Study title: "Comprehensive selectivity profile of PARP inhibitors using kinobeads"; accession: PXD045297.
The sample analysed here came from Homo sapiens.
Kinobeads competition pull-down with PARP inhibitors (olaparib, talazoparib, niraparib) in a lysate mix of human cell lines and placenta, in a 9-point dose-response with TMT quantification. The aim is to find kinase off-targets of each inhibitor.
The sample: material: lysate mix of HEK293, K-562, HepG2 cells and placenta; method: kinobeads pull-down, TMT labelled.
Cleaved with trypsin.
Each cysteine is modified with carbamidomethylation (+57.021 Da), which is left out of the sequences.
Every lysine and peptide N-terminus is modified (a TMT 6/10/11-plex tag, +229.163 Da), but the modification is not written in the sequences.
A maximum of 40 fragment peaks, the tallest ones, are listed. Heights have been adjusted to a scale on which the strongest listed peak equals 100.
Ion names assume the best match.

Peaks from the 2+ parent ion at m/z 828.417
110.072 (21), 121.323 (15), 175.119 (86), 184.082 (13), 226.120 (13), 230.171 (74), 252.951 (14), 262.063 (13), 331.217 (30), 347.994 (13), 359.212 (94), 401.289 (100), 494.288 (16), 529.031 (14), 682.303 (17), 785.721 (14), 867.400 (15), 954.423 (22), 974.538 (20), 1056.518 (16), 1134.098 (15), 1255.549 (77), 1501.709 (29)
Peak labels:
| m/z | ion |
|---|---|
| 401.289 | y3 |
| 359.212 | b1 |
| 175.119 | y1 |
| 1255.549 | b10 |
| 230.171 | tag ion |
| 331.217 | a1 |
| 954.423 | b7 |
| 974.538 | y10 |
| 682.303 | b3 |
| 494.288 | a2 |
| 867.400 | b6 |
Proposed peptide: EYCGAGSVSDIIR - secure
Formula: C67[13C]4H115N18[15N]O24S; Monoisotopic mass: 1654.8188 Da; Explained intensity: 74%; Bond coverage: 6 of 12; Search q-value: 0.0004; Observed mass: 1654.819 Da; Order taken from the database: Y2-C3, G4-G6, V8-D10